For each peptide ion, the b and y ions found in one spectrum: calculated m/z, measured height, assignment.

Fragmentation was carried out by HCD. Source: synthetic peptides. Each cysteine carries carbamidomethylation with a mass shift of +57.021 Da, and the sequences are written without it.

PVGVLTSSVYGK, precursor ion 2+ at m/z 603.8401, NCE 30
147.11(4) = y1+;197.13(37) = b2+;204.13(11) = y2+;254.15(33) = b3+;353.22(24) = b4+
367.20(22) = y3+;466.30(5) = b5+;553.30(7) = y5+;567.35(2) = b6+;640.33(13) = y6+
741.38(31) = y7+;854.46(49) = y8+;953.53(9) = y9+;1010.55(100) = y10+;1109.62(18) = y11+

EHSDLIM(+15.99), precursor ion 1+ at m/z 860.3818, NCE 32
166.05(14) = y1+;267.11(99) = b2+;279.14(17) = y2+;354.14(29) = b3+;469.17(75) = b4+
582.25(100) = b5+;695.34(48) = b6+

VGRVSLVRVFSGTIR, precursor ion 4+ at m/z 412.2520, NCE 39
175.12(59) = y1+;195.13(1) = y3++;288.20(21) = y2+;289.86(2) = b8+++;306.70(1) = b6++
313.20(11) = b3+;389.25(13) = y3+;434.28(37) = b8++;446.27(22) = y4+;468.27(7) = y8++
483.81(5) = b9++;497.30(4) = y13+++;499.30(9) = b5+;516.31(100) = y14+++;517.81(20) = y9++
533.30(25) = y5+;557.35(4) = b10++;574.35(11) = y10++;612.38(12) = b6+;617.87(26) = y11++
667.40(18) = y12++;680.37(21) = y6+;711.45(3) = b7+;779.44(12) = y7+

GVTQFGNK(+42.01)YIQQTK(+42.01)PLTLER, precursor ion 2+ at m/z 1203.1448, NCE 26
157.10(1) = b2+;175.12(6) = y1+;258.14(2) = b3+;304.16(8) = y2+;386.20(2) = b4+
417.25(13) = y3+;518.29(14) = y4+;533.27(4) = b5+;631.38(2) = y5+;704.34(2) = b7+
728.43(100) = y6+;874.44(10) = b8+;898.54(18) = y7+;999.58(19) = y8+;1010.55(6) = y16++
1037.51(7) = b9+;1074.58(4) = y17++;1125.10(4) = y18++;1127.64(21) = y9+;1150.59(8) = b10+
1255.70(32) = y10+;1278.65(5) = b11+;1368.78(21) = y11+;1406.71(4) = b12+;1507.75(2) = b13+
1531.85(21) = y12+;1677.86(4) = b14+;1701.95(5) = y13+;1816.00(2) = y14+;1873.02(6) = y15+

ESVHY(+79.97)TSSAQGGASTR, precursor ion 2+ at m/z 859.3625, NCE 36
175.12(11) = y1+;217.08(5) = b2+;276.17(3) = y2+;363.20(9) = y3+;434.24(5) = y4+
453.21(28) = b4+;491.26(7) = y5+;548.28(26) = y6+;676.34(18) = y7+;696.24(14) = b5+
701.79(78) = y13++;747.37(19) = y8+;751.33(9) = y14++;794.84(5) = y15++;797.29(4) = b6+
834.41(24) = y9+;884.32(1) = b7+;921.44(45) = y10+;971.35(1) = b8+;1022.49(100) = y11+
1265.52(57) = y12+;1402.57(7) = y13+

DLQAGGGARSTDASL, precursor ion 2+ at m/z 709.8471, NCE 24
132.10(10) = y1+;219.13(60) = y2+;229.12(40) = b2+;290.17(8) = y3+;357.18(83) = b3+
405.20(4) = y4+;428.21(51) = b4+;485.24(14) = b5+;506.25(1) = y5+;507.75(2) = b11++
531.76(1) = y12++;542.26(10) = b6+;565.27(23) = b12++;593.28(4) = y6+;595.79(47) = y13++
599.28(4) = b7+;600.78(35) = b13++;644.30(42) = b14++;652.33(4) = y14++;670.32(5) = b8+
749.38(11) = y7+;820.42(7) = y8+;826.42(11) = b9+;877.44(16) = y9+;913.45(5) = b10+
934.46(33) = y10+;991.48(100) = y11+;1014.50(11) = b11+;1062.52(83) = y12+;1129.52(13) = b12+
1190.58(8) = y13+;1200.56(28) = b13+;1287.59(4) = b14+

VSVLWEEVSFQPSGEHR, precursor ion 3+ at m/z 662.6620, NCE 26
175.12(4) = y1+;187.11(12) = b2+;286.18(12) = b3+;312.18(5) = y2+;341.67(16) = y6++
399.26(10) = b4+;479.23(2) = y8++;498.24(4) = y4+;522.75(5) = y9++;572.28(6) = y10++
585.34(3) = b5+;636.80(10) = y11++;682.33(100) = y6+;701.32(22) = y12++;714.38(3) = b6+
794.36(65) = y13++;810.39(16) = y7+;843.42(6) = b7+;850.90(39) = y14++;900.44(18) = y15++
942.49(2) = b8+;943.96(19) = y16++;957.45(9) = y8+;1029.53(2) = b9+;1044.49(21) = y9+
1143.55(5) = y10+;1272.60(4) = y11+;1401.64(3) = y12+

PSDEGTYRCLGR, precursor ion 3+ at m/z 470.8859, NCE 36
175.12(14) = y1+;185.09(5) = b2+;232.14(8) = y2+;300.12(3) = b3+;331.18(1) = y5++
345.22(5) = y3+;412.71(3) = y6++;463.24(2) = y7++;491.75(33) = y8++;505.26(16) = y4+
556.27(77) = y9++;613.78(27) = y10++;657.30(100) = y11++

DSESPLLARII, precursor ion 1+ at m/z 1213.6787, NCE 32
245.19(1) = y2+;332.11(2) = b3+;401.29(5) = y3+;419.14(8) = b4+;472.32(6) = y4+
516.19(8) = b5+;585.41(3) = y5+;629.28(12) = b6+;742.36(11) = b7+;795.55(12) = y7+
813.40(7) = b8+;882.58(58) = y8+;969.50(24) = b9+;1011.62(3) = y9+;1082.58(8) = b10+
1098.65(100) = y10+

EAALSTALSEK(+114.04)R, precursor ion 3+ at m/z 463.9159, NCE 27
175.12(5) = y1+;201.09(8) = b2+;272.12(4) = b3+;317.17(8) = y4++;373.71(13) = y5++
385.21(3) = b4+;409.23(12) = y6++;417.26(14) = y2+;459.75(12) = y7++;503.27(35) = y8++
546.30(20) = y3+;559.81(9) = y9++;573.29(3) = b6+;595.33(5) = y10++;630.85(1) = y11++
633.33(100) = y4+;746.42(43) = y5+;817.45(25) = y6+;918.50(6) = y7+;1005.53(6) = y8+

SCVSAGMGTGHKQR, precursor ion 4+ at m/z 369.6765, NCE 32
175.12(31) = y1+;242.81(2) = y6+++;248.07(39) = b2+;284.67(29) = y4++;303.18(25) = y2+
313.18(25) = y5++;347.14(17) = b3+;363.70(21) = y6++;392.21(100) = y7++;431.27(44) = y3+
434.17(9) = b4+;457.73(19) = y8++;486.25(21) = y9++;568.33(17) = y4+;625.35(32) = y5+
783.42(20) = y7+

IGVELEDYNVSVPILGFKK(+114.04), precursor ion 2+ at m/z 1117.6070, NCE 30
171.11(3) = b2+;261.16(6) = y1+;270.18(6) = b3+;389.25(20) = y2+;399.22(18) = b4+
512.31(5) = b5+;536.32(9) = y3+;593.34(28) = y4+;641.35(6) = b6+;706.42(21) = y5+
756.38(10) = b7+;819.51(2) = y6+;916.56(100) = y7+;919.44(5) = b8+;1015.63(10) = y8+
1033.48(7) = b9+;1061.06(2) = y18++;1102.66(32) = y9+;1132.55(9) = b10+;1219.58(2) = b11+
1315.77(12) = y11+;1318.65(2) = b12+;1478.84(7) = y12+;1593.86(8) = y13+;1722.91(5) = y14+
1835.99(2) = y15+